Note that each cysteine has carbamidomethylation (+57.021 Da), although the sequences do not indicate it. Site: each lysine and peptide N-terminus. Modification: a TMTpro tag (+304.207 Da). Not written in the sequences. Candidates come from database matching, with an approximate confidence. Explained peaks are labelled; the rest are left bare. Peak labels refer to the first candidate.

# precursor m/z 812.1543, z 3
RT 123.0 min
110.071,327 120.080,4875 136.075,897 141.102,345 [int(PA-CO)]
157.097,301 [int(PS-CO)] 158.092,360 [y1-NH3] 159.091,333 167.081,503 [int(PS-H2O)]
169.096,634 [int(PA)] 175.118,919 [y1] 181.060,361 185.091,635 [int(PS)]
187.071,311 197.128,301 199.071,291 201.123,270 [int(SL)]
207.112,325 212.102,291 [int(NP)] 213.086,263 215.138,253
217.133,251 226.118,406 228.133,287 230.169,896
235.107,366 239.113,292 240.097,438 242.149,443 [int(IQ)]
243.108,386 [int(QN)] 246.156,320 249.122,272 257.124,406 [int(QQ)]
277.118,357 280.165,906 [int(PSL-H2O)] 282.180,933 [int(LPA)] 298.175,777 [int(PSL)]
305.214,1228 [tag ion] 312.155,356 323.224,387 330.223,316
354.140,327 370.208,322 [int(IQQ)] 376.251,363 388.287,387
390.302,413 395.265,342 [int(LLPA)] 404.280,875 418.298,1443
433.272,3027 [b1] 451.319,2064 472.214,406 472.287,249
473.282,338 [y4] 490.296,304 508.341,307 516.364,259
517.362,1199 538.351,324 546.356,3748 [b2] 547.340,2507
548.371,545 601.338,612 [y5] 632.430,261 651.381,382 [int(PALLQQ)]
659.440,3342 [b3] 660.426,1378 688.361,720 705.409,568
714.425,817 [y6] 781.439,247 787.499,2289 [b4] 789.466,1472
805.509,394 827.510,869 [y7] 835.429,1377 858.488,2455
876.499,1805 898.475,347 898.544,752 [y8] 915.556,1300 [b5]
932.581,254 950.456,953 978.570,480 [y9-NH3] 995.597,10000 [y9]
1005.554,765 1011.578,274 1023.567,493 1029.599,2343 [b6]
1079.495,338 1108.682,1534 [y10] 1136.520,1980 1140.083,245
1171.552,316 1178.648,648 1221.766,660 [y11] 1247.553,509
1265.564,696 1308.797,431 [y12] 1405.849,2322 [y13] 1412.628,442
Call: QIIQQNPSLLPALLQQIGR
Certainty: firm
Mods: only the fixed ones
Chemical formula: C103[13C]7H189N29[15N]2O30
Share of listed intensity explained: 50%
Bonds covered: 16 of 18
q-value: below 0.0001
From protein: UV excision repair protein RAD23 homolog B (Rad23b, P54728)
Stretches of unproven order: Q16-G18

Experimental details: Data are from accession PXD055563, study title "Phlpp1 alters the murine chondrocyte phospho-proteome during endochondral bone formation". Origin (species): Mus musculus. Experimental condition: material: chondrocytes; extract: total protein (unenriched); fraction: 09. enzyme=trypsin. Instrument of acquisition: Orbitrap Fusion Lumos.